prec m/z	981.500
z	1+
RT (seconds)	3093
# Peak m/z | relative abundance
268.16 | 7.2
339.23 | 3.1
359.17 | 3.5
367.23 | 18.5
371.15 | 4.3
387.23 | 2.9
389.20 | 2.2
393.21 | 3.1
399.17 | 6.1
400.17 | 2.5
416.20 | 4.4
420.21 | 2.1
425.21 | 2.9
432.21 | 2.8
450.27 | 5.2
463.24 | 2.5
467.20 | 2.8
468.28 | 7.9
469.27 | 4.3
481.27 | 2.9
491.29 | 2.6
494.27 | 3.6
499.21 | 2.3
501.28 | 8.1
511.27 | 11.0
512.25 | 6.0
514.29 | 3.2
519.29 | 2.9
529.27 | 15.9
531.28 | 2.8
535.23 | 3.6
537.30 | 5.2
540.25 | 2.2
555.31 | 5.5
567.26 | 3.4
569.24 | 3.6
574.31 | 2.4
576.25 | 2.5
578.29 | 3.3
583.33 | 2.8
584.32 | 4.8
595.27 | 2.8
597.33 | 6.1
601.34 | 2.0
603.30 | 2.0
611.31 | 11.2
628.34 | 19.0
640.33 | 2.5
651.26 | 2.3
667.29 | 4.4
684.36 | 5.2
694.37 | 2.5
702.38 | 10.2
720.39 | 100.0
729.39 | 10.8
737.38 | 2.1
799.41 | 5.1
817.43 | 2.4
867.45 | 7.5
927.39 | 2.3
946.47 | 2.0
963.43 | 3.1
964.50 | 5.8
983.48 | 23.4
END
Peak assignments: y7 720.39 | b6 628.34 | internal PGIV 367.23 | b5 529.27 | b6-NH3 611.31 | b7 729.39 | y7-H2O 702.38 | a5 501.28 | internal PGIVT 468.28 | y8 867.45 | b4-NH3 399.17 | b5-NH3 512.25 | internal PGIVTS 555.31 | internal PGIVT iso1 469.27 | b3 359.17 | b4-NH3 iso1 400.17
Sequences that fit:
1. NFPGIVTSF [99%]
Modified residues: none
Chemical formula: C47H68N10O13
Monoisotopic mass: 980.4967 Da
Backbone bonds with an ion: 6 of 8
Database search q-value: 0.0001
Protein: Sugar transporter SWEET1 (SLC50A1, Q9BRV3)
Taxon: Homo sapiens
Neutral mass: 980.493 Da
Order not shown by the fragments: G4-I5, S8-F9

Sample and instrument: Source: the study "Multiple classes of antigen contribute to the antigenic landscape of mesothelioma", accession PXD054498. Sample from Homo sapiens. Experimental condition: material: pleural effusion cells; clinical group: epithelioid malignant pleural mesothelioma; extract: HLA class I peptides (W6/32 immunoprecipitation). Note that the peptides were measured with no protease digestion. Mass spectrometer used: Bruker Daltonics timsTOF series.